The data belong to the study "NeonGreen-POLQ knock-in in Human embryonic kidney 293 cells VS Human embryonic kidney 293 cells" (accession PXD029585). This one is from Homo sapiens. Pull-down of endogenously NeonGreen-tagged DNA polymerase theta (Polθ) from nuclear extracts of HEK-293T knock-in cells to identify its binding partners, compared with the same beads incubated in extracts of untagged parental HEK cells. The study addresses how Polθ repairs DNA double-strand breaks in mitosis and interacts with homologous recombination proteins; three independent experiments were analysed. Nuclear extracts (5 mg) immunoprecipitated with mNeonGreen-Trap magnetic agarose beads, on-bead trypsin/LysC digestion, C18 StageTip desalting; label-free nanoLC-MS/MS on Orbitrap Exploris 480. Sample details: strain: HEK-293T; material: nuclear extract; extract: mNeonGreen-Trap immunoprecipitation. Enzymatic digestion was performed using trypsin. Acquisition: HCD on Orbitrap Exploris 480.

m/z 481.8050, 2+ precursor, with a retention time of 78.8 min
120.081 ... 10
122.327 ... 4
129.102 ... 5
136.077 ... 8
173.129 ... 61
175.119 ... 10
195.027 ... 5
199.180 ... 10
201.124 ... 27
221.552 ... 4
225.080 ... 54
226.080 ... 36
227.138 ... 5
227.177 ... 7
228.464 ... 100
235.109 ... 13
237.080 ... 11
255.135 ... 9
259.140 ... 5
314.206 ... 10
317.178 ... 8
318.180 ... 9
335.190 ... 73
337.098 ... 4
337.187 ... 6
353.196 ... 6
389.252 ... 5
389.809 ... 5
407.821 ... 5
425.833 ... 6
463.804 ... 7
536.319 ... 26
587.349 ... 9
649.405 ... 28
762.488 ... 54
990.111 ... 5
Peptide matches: {"SILLFLTR": "98%"}
Elemental formula: C46H79N11O11; Precursor error: -0.6 ppm; Bond coverage: 5 of 7; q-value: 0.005
Interpreted peaks:
120.081 ... 10 = immonium F
122.327 ... 4 = ?
129.102 ... 5 = ?
136.077 ... 8 = ?
173.129 ... 61 = a2
175.119 ... 10 = y1
195.027 ... 5 = ?
199.180 ... 10 = ?
201.124 ... 27 = b2
221.552 ... 4 = ?
225.080 ... 54 = ?
226.080 ... 36 = ?
227.138 ... 5 = ?
227.177 ... 7 = ?
228.464 ... 100 = ?
235.109 ... 13 = ?
237.080 ... 11 = ?
255.135 ... 9 = ?
259.140 ... 5 = y2-NH3
314.206 ... 10 = b3
317.178 ... 8 = ?
318.180 ... 9 = ?
335.190 ... 73 = ?
337.098 ... 4 = ?
337.187 ... 6 = ?
353.196 ... 6 = ?
389.252 ... 5 = y3
389.809 ... 5 = ?
407.821 ... 5 = ?
425.833 ... 6 = ?
463.804 ... 7 = ?
536.319 ... 26 = y4
587.349 ... 9 = ?
649.405 ... 28 = y5
762.488 ... 54 = y6
990.111 ... 5 = ?